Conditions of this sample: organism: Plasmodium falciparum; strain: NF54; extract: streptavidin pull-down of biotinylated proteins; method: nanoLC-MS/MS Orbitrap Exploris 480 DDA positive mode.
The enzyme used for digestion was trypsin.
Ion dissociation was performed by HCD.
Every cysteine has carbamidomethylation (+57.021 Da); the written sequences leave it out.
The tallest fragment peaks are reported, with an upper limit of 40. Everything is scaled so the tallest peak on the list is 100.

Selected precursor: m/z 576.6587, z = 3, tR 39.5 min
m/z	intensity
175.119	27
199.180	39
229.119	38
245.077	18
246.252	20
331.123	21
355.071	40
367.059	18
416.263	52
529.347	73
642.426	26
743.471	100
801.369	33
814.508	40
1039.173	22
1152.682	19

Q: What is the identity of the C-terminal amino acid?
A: Arginine, written R.

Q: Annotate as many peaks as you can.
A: 175.12 -> y1, 416.26 -> y3, 529.35 -> y4, 642.43 -> y5, 743.47 -> y6, 814.51 -> y7, 229.12 -> b2, 801.37 -> b7, 1152.68 -> y10-H2O, 245.08 -> int. DE, 331.12 -> int. SEN

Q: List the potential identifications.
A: LDEISENLATIIIQR (confident)

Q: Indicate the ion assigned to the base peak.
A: m/z 743.471 is labelled y6, which refers to the last 6 residues (TIIIQR), charge 1+.

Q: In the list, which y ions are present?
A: y1, y3, y4, y5, y6 and y7.